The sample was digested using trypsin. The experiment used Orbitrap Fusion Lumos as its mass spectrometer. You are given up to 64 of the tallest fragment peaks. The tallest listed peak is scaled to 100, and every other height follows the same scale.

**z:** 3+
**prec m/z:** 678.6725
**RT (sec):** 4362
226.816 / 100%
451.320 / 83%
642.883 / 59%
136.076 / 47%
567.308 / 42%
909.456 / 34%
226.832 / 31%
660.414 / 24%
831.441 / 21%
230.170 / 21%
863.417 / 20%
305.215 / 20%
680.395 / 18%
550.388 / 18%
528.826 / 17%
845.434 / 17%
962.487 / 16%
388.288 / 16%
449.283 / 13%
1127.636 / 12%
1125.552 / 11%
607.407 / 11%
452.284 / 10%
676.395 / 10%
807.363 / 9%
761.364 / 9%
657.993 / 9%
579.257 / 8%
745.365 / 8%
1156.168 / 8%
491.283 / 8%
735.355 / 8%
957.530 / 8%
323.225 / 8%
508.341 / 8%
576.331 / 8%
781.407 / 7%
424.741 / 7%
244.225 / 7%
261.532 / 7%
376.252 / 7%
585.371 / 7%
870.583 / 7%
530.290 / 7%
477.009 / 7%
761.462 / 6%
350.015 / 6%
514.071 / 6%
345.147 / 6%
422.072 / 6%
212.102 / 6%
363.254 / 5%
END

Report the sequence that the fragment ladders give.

The precursor m/z of 678.6725 at charge 3+ translates to a neutral mass of 2032.996 Da.

y-ion series, C-terminus onward, starting at 19.018 (water plus a proton):
y2 345.147: +326.129 = perhaps Y + Y
y4 579.257: +234.110 = perhaps A + Y, or F + S, or H + P (order unknown)
y5 735.355: +156.098 = R
y6 863.417: +128.062 = Q
y7 962.487: +99.070 = V
y8 1125.552: +163.065 = Y
Spacing between the final y ion and MH+: 908.45 = a gap of unknown composition

The b series goes from the N-terminus, and its starting value is a proton (1.007):
b1 452.284: +451.277 = F with the terminal +304.21
b2 567.308: +115.024 = D
b3 680.395: +113.087 = L/I
b5 909.456: +229.061 = perhaps D + N (order unknown)

Together the steps give [TMTpro]-FDL(229.061 Da)YVQR(234.110 Da)(326.129 Da), with each open stretch written as its mass. Read L as L or I.

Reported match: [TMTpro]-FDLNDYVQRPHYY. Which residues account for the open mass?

- ND: calculated 229.070, observed 229.061
- PH: calculated 234.112, observed 234.110
- YY: calculated 326.127, observed 326.129
Whole peptide: calculated 2032.997 Da, measured 2032.996.

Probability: 99%
Identified fragments: [(136.076, "immonium Y"), (305.215, "tag ion"), (345.147, "y2"), (452.284, "b1"), (567.308, "b2"), (579.257, "y4"), (680.395, "b3"), (735.355, "y5"), (845.434, "b11++"), (863.417, "y6"), (909.456, "b5"), (962.487, "y7"), (1125.552, "y8")]